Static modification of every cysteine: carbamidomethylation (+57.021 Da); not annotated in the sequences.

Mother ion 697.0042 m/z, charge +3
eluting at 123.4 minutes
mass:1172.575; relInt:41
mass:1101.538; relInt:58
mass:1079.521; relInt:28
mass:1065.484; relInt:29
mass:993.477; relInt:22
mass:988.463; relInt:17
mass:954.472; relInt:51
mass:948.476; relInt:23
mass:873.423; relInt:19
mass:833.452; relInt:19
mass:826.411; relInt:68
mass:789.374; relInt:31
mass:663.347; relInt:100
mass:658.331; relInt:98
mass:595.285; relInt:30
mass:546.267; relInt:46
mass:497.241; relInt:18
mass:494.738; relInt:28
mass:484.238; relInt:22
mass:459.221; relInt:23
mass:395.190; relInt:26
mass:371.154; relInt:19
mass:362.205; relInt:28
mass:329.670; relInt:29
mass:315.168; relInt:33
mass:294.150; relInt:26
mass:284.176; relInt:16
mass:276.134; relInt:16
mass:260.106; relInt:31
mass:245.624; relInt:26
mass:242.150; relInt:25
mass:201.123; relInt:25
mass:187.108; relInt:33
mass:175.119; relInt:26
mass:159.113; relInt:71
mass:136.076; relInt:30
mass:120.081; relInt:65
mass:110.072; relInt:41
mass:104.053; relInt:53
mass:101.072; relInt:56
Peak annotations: 175.119 -> y1 | 663.347 -> y5 | 826.411 -> y6 | 954.472 -> y7 | 1101.538 -> y8 | 1172.575 -> y9 | 245.624 -> b5^2 | 294.150 -> b6^2 | 658.331 -> b7 | 329.670 -> b7^2 | 789.374 -> b8 | 395.190 -> b8^2 | 459.221 -> b9^2 | 988.463 -> b10 | 494.738 -> b10^2 | 260.106 -> int(MQ) | 276.134 -> int(FQ) | 101.072 -> imm. Q | 104.053 -> imm. M | 110.072 -> imm. H | 120.081 -> imm. F | 136.076 -> imm. Y
Proposed peptides: {"HSAPPPAMQAFQYPEVYR": "99%"}
Modifications: none
Precursor mass error: +1.0 ppm
Intensity explained: 65%
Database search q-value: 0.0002
Source protein: Prolyl endopeptidase (PREP, A0A8V0YJW4)
Protein positions: 37-54
Organism: Gallus gallus

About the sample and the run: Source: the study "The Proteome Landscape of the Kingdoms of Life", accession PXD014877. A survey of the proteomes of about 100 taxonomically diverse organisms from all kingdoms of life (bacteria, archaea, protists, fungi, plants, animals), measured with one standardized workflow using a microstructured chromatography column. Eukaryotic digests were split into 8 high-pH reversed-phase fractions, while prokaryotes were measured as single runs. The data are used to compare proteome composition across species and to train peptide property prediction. The sample: organism: Gallus gallus; fraction: high-pH fraction 7. The digesting enzyme was trypsin. Acquisition details: instrument Q Exactive, fragmentation HCD.